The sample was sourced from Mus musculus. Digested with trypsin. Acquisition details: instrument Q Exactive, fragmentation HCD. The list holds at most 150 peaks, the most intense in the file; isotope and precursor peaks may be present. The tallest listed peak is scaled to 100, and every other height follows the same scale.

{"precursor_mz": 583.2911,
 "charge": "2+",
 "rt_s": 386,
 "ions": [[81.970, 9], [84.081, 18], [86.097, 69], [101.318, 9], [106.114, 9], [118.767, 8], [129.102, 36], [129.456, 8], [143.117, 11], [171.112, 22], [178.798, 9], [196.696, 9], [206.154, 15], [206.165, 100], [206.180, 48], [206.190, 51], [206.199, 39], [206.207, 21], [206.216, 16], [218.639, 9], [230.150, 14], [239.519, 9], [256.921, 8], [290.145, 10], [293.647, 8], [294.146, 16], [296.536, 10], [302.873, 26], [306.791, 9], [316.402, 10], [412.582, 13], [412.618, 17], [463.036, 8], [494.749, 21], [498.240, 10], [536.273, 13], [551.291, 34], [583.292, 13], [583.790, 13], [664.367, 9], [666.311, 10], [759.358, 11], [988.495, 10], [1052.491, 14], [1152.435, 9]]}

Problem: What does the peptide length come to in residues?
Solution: Number of residues: 10.

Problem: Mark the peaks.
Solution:
294.146 y2 +M[Oxidation]K
536.273 y4 +EI
664.367 y5 +K
498.240 y8 2+ +SDE
1052.491 y9 +G
171.112 b2 +LG
759.358 b7
129.102 y1-H2O
988.495 y9-CH4SO
143.117 a2
230.150 a3
551.291 p-CH4SO 2+
583.292 p 2+
84.081 imm. K-NH3
86.097 imm. L/I
583.790 p 2+ isotope

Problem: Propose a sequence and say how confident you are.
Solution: LGSDEKEIM[Oxidation]K, 0.99

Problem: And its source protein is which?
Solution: Tubulointerstitial nephritis antigen-like (Tinagl1, Q99JR5), residues 345 to 354.

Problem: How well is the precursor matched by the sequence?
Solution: The m/z calculates to 583.2921, so the error is -1.7 ppm.